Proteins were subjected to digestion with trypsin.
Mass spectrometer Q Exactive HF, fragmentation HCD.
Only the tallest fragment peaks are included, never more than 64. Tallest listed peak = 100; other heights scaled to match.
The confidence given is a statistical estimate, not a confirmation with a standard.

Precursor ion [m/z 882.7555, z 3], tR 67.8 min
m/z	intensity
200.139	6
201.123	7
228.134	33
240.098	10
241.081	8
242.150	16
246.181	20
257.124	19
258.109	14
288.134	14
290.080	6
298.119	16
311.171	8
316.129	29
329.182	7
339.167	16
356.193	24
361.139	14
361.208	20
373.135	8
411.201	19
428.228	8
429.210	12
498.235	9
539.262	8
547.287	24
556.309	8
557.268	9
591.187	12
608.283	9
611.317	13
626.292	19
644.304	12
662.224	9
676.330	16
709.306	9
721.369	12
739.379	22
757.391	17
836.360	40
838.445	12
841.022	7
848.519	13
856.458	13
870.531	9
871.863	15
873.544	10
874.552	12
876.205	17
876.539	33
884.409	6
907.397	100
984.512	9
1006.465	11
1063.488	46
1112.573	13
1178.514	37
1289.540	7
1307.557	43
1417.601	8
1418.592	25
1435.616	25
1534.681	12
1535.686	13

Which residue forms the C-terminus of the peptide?
Lysine, K.

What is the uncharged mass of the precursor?
2645.245 Da, from (m/z − 1.00728) × 3.

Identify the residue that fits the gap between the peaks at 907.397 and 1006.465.
It works out to 99.068, which fits valine (V) (residue mass 99.068).

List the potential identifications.
- EWLQSIVQQVQEDGVAC[Carbamidomethyl]EWDVK, firm

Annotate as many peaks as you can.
{"200.139": "internal VQ-CO", "201.123": "internal SI", "228.134": "internal VQ", "240.098": "internal QE-H2O", "242.150": "internal LQ", "246.181": "y2", "257.124": "internal QQ", "258.109": "internal QE", "288.134": "a2", "290.080": "internal C[Carbamidomethyl]E", "298.119": "b2-H2O", "311.171": "internal LQS-H2O", "316.129": "b2", "329.182": "internal LQS", "356.193": "internal VQQ", "361.208": "y3", "373.135": "internal QED", "411.201": "b3-H2O", "428.228": "internal WLQ", "429.210": "b3", "539.262": "b4-H2O", "547.287": "y4", "557.268": "b4", "591.187": "internal C[Carbamidomethyl]EWD", "626.292": "b5-H2O", "644.304": "b5", "676.330": "y5", "709.306": "y12-H2O(2+)", "739.379": "b6-H2O", "757.391": "b6", "836.360": "y6", "838.445": "b7-H2O", "856.458": "b7", "907.397": "y7", "984.512": "b8", "1006.465": "y8", "1063.488": "y9", "1112.573": "b9", "1178.514": "y10", "1289.540": "y11-H2O", "1307.557": "y11", "1417.601": "y12-H2O", "1418.592": "y12-NH3", "1435.616": "y12", "1534.681": "y13", "1535.686": "y13 M+1"}

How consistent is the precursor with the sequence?
The deviation from the calculated m/z of 882.7550 is +0.6 ppm.

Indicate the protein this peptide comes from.
Universal stress protein Sll1388 (sll1388, P74148), residues 78 to 99.

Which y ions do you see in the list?
y2, y3, y4, y5, y6, y7, y8, y9, y10, y11, y12 and y13.